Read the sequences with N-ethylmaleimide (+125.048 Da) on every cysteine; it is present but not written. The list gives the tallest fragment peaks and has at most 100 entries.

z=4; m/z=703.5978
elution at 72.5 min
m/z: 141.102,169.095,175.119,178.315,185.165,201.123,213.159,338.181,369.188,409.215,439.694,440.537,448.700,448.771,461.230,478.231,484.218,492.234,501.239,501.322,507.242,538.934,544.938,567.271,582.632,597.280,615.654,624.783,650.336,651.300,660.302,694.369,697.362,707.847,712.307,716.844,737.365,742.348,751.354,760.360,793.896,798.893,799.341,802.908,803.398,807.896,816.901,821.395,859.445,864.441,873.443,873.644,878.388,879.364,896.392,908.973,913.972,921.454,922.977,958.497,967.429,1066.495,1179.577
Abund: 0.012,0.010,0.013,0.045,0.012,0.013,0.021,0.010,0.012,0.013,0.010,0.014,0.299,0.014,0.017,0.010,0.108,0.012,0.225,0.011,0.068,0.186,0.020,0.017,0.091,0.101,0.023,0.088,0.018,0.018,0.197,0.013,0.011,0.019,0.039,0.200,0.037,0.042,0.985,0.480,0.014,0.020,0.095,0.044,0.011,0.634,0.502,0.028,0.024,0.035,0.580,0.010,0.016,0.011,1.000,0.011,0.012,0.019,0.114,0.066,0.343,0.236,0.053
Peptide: RPATSHSPSPDDALSILVAPSDGMAYR, confident
Chemical formula: C120H191N35O41S | Monoisotopic mass: 2810.3657 Da | Error: -1.3 ppm | Share of listed intensity explained: 93% | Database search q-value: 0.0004 | Neutral mass: 2810.362 Da | Order taken from the database: R1-H6, P8-S9, P10-D11, G23-M24
Peak assignments: 141.102 [int PA-CO]; 169.095 [int PA]; 175.119 [y1]; 185.165 [int LV-CO]; 201.123 [int LS]; 213.159 [int LV]; 338.181 [y2]; 369.188 [b7 2+]; 409.215 [y3]; 439.694 [y8-H2O 2+]; 440.537 [b13 3+]; 448.700 [y8 2+]; 461.230 [b9 2+]; 478.231 [b14 3+]; 484.218 [y9 2+]; 501.239 [b10-NH3 2+]; 507.242 [b15 3+]; 544.938 [b16 3+]; 567.271 [b11 2+]; 582.632 [b17 3+]; 597.280 [y5]; 615.654 [b18 3+]; 624.783 [b12 2+]; 650.336 [b6]; 651.300 [b13-H2O 2+]; 660.302 [b13 2+]; 712.307 [y6]; 716.844 [b14 2+]; 737.365 [b7]; 751.354 [b15-H2O 2+]; 760.360 [b15 2+]; 799.341 [y7]; 807.896 [b16-H2O 2+]; 816.901 [b16 2+]; 864.441 [b17-H2O 2+]; 873.443 [b17 2+]; 878.388 [y8-H2O]; 879.364 [y8-NH3]; 896.392 [y8]; 913.972 [b18-H2O 2+]; 921.454 [b9]; 922.977 [b18 2+]; 958.497 [b19 2+]; 967.429 [y9]; 1066.495 [y10]; 1179.577 [y11]

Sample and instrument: The study's record names Yarrowia lipolytica and Rhodotorula toruloides. Sample details: strain: IFO0880; material: cells; method: label-free data-dependent acquisition, Orbitrap Fusion Lumos. The proteins had been digested by trypsin. Fragment ions were generated by HCD.